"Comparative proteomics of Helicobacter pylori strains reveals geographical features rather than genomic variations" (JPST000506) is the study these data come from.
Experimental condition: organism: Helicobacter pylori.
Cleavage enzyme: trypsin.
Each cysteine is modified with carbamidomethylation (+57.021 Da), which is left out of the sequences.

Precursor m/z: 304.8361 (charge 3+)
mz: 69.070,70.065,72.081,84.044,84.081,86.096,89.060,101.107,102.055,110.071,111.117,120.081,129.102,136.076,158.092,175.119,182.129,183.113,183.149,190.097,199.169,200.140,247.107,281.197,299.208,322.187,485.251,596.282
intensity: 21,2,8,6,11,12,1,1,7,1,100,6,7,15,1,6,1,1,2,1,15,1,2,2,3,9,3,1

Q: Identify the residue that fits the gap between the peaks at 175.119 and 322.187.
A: The residue matching the gap of 147.068 is phenylalanine (F), residue mass 147.068.

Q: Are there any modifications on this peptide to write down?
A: No modifications to list.

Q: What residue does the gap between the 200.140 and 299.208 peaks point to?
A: A residue mass of 99.068, that of valine (V), matches the observed gap of 99.068.

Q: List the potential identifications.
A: KAVEYFR, 99%

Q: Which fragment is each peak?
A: y1 at 175.119, y2 at 322.187, y3 at 485.251, b2 at 200.140, b3 at 299.208, y1-NH3 at 158.092, y4-H2O at 596.282, b2-H2O at 182.129, b2-NH3 at 183.113, b3-H2O at 281.197, a1 at 101.107, V immonium at 72.081, E-H2O immonium at 84.044, K-NH3 immonium at 84.081, E immonium at 102.055, F immonium at 120.081, Y immonium at 136.076

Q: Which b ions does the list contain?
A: b2 and b3.